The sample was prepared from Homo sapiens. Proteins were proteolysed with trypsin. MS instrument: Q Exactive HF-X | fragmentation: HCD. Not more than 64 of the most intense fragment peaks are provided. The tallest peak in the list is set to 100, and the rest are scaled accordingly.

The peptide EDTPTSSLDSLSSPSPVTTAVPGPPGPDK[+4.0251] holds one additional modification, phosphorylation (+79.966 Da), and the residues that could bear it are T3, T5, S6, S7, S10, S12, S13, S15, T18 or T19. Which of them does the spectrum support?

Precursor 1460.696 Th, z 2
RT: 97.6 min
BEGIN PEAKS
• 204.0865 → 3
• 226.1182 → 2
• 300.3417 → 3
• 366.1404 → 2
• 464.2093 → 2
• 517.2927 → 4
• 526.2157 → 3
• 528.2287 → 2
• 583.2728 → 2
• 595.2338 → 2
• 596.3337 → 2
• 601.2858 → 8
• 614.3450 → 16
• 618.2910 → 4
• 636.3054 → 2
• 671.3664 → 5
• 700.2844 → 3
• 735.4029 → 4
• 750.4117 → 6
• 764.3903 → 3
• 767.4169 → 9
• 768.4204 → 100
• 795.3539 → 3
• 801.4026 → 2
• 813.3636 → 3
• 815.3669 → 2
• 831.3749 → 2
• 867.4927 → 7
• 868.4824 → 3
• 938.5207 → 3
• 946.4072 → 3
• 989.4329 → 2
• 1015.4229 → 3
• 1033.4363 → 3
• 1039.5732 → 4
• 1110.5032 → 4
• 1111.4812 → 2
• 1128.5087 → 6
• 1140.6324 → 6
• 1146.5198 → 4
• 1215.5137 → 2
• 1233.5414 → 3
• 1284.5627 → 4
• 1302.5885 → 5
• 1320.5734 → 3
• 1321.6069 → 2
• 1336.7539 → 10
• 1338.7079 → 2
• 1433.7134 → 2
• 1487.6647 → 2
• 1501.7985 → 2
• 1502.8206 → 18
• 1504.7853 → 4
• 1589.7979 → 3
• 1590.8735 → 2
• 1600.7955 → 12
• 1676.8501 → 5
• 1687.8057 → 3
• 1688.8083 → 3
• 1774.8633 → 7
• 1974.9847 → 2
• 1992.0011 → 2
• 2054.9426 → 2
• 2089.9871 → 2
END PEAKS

Fits S15, not S13: b13 at 1320.5734 and y16 at 1600.7955. S15 accounts for b12 at 1233.5414, y16 at 1600.7955 and y17 at 1687.8057, which S12 cannot do. The evidence from y12 at 1140.6324 and y14 at 1336.7539 fits S15 and not T18. Modification site S15, peptide EDTPTSSLDSLSSPS[+79.9663]PVTTAVPGPPGPDK[+4.0251].

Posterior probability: 0.99
Identified fragments:
768.4204,y8
1502.8206,y16-H3PO4
614.3450,y6
1600.7955,y16
1336.7539,y14
601.2858,PTSSLD internal
867.4927,y9
1774.8633,y18
1140.6324,y12
750.4117,y8-H2O
1128.5087,b11-H2O
1676.8501,y18-H3PO4
1302.5885,b13-H2O
671.3664,y7
1146.5198,b11
1039.5732,y11
517.2927,y5
938.5207,y10
1015.4229,b10-H2O
1688.8083,y17 13C
1233.5414,b12
526.2157,b5-H2O
1687.8057,y17
946.4072,b9
1320.5734,b13
813.3636,b8-H2O
1033.4363,b10
700.2844,b7-H2O
1992.0011,y21-H3PO4
831.3749,b8
1974.9847,y20
2089.9871,y21
596.3337,y6-H2O
2054.9426,b21-H3PO4